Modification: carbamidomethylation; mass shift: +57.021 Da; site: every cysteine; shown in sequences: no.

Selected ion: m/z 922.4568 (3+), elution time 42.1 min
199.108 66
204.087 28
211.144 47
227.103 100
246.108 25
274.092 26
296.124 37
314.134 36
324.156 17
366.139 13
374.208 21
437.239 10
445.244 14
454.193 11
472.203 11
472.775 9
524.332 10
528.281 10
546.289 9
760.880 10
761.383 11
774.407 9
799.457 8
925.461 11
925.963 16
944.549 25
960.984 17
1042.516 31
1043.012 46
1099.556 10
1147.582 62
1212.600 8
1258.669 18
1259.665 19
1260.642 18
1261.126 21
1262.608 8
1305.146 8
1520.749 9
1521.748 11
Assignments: 1147.58 y20^2+; 1043.01 y18^2+ isotope; 296.12 internal SPE-H2O; 314.13 internal SPE; 1042.52 y18^2+; 246.11 b3; 944.55 y8; 374.21 internal PIY; 1259.67 y11 isotope; 1260.64 y22^2+; 1258.67 y11; 960.98 y17^2+; 324.16 internal PEP; 925.96 y16^2+ isotope; 445.24 internal PIYA; 454.19 b5-H2O; 761.38 y13^2+ isotope; 472.20 b5; 1521.75 y13 isotope; 925.46 y16^2+; 437.24 internal PEPI; 760.88 y13^2+; 524.33 y4-NH3; 1520.75 y13; 472.78 y8^2+; 546.29 internal PIYAT; 799.46 y7-NH3
Candidate: SASPEPIYATIDFDEANQAGFPLRR [high]
Mods: none
Chemical formula: C123H185N33O40
Error: +1.1 ppm
Protein match: Cag pathogenicity island protein CagA (CagA, A0A097ZNM1)
Location: 953-977
Organism: Helicobacter pylori
Neutral mass: 2764.349 Da

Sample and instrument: The sample: organism: Helicobacter pylori. Enzymatic digestion was performed using trypsin.